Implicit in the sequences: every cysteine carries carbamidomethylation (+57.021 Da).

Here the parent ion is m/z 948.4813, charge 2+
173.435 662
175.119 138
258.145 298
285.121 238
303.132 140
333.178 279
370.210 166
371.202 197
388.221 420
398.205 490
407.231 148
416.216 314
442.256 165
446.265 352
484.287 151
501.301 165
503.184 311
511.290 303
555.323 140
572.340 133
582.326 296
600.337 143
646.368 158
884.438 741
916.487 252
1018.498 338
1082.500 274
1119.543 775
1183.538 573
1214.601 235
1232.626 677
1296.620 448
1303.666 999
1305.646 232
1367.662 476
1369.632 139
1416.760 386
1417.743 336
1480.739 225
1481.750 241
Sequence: GTSGLLALTNEEM[+15.9949]RPYK
Match confidence: 90%
Molecular formula: C81H134N22O28S | Matched intensity: 66% | Bonds covered: 7 of 16 | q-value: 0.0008 | Protein: Ion-translocating oxidoreductase complex subunit C (rnfC, D5RF80) | Taxon: Fusobacterium nucleatum | Measured neutral mass: 1894.948 Da | Residues the ladder does not order: G1-G4, N10-R14, P15-K17
Peak identities: y(3) 407.23, y(8) 1082.50, y(9) 1183.54, y(10) 1296.62, y(11) 1367.66, y(12) 1480.74, b(4) 303.13, b(5) 416.22, b(7) 600.34, y(5)-CH4SO 646.37, y(8)-CH4SO 1018.50, y(9)-CH4SO 1119.54, y(10)-CH4SO 1232.63, y(11)-CH4SO 1303.67, y(12)-CH4SO 1416.76, b(4)-H2O 285.12, b(5)-H2O 398.21, b(6)-H2O 511.29, b(7)-H2O 582.33, a(5) 388.22, a(7) 572.34, prec-CH4SO²⁺ 916.49, SGL internal 258.15, y(12) 13C 1481.75

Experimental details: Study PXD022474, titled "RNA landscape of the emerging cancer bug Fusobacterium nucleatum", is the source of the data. Sample from Fusobacterium nucleatum subsp. nucleatum ATCC 23726. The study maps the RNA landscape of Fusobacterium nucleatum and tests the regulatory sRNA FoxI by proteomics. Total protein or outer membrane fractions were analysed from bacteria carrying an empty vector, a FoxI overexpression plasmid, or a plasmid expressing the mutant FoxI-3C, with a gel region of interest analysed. Conditions of this sample: strain: ATCC 23726. The protein sample was treated with trypsin for digestion. Instrument: Orbitrap Fusion; fragmentation: HCD.